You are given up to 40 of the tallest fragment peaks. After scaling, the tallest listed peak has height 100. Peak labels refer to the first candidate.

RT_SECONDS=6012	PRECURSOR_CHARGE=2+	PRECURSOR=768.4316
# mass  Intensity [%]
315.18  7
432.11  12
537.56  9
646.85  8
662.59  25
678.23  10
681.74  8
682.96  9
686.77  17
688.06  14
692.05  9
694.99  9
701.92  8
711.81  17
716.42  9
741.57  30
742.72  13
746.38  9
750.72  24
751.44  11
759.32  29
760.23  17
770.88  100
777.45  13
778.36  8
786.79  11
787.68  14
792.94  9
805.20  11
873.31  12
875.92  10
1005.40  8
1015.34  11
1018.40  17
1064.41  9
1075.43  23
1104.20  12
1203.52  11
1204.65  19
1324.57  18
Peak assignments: 315.18 = y3-H2O | 432.11 = y4 | 711.81 = y14++ | 759.32 = prec-H2O++ | 1005.40 = b10 | 1018.40 = y10 | 1075.43 = y11 | 1203.52 = b12
Candidates, best first:
1) IVTFGGGYPLVVEGK [99%]
Chemical formula: C73H114N16O20
Precursor mass error: +5.9 ppm
Explained intensity: 20%
Backbone bonds with an ion: 6 of 14
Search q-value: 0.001
Protein match: Corrinoid adenosyltransferase (CPZ25_010670, A0A4P9C881)
Residues: 295-309
Taxon: Eubacterium maltosivorans
Measured neutral mass: 1534.849 Da
Residues the ladder does not order: V2-F4, G6-L10, E13-K15

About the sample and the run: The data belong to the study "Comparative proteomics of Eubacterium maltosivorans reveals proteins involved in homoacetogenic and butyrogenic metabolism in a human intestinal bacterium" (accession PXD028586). Species: Eubacterium maltosivorans. Recorded for this sample: material: cells; time: late exponential phase. Digestion was done with trypsin. These are CID spectra acquired on LTQ Orbitrap. Expect fragment mass errors of up to 0.5 m/z.